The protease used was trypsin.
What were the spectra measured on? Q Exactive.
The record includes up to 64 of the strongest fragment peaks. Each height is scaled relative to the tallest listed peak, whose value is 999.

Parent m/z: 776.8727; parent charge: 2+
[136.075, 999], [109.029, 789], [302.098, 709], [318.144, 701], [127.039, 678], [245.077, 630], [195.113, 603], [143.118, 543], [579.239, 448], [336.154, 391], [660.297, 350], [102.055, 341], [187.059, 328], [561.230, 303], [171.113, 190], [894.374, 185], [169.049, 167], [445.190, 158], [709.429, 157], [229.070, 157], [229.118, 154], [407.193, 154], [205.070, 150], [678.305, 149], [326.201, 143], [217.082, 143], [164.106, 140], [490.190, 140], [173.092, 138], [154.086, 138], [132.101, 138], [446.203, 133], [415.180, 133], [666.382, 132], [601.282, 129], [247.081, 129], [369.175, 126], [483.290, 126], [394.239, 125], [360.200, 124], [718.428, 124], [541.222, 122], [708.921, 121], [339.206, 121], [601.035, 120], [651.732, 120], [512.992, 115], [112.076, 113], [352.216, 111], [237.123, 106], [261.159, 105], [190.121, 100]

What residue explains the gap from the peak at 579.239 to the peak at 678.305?
The residue matching the gap of 99.066 is valine (V), residue mass 99.068.

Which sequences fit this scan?
- ATYAGDVTDIDEGIL (prob. 99%)

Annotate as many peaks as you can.
102.055 = imm(E); 132.101 = y1; 136.075 = imm(Y); 173.092 = b2; 302.098 = int(DEG); 318.144 = b3-H2O; 336.154 = b3; 407.193 = b4; 415.180 = int(IDEG); 445.190 = int(TDID); 446.203 = b5-H2O; 561.230 = b6-H2O; 579.239 = b6; 660.297 = b7-H2O; 678.305 = b7; 894.374 = b9